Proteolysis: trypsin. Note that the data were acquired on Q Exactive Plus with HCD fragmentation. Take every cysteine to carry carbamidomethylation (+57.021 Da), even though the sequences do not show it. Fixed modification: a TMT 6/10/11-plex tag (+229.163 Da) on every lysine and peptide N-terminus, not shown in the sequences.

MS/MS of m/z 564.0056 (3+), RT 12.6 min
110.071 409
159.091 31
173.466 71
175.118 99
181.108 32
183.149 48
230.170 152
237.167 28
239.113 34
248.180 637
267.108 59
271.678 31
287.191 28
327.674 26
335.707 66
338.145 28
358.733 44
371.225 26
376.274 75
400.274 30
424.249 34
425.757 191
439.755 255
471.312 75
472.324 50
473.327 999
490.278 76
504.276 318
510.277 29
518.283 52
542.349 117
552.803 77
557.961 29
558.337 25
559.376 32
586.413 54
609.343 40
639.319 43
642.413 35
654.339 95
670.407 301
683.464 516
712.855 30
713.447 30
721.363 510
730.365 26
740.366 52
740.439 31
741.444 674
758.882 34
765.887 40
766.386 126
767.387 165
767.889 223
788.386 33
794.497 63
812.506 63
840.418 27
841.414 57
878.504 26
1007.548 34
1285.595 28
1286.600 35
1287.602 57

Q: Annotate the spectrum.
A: Imm-H at 110.071; intact tag at 230.170; y2(2+) at 237.167; internal HE-CO at 239.113; internal HE at 267.108; internal AHE at 338.145; y1 at 376.274; b2 at 400.274; b7(2+) at 439.755; b3 at 471.312; y2 at 473.327; b8(2+) at 504.276; b4 at 542.349; b9(2+) at 552.803; y3 at 586.413; b10(2+) at 609.343; a5 at 642.413; b5 at 670.407; y4 at 683.464; a6 at 713.447; b6 at 741.444; y5-H2O at 794.497; y5 at 812.506; b7 at 878.504; b8 at 1007.548

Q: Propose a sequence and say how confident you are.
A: AVAAQAHEPIPK
Estimated confidence: 0.99
Lower-ranked matches: none

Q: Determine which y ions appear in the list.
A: y1, y2, y3, y4 and y5.

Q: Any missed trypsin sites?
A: It has none.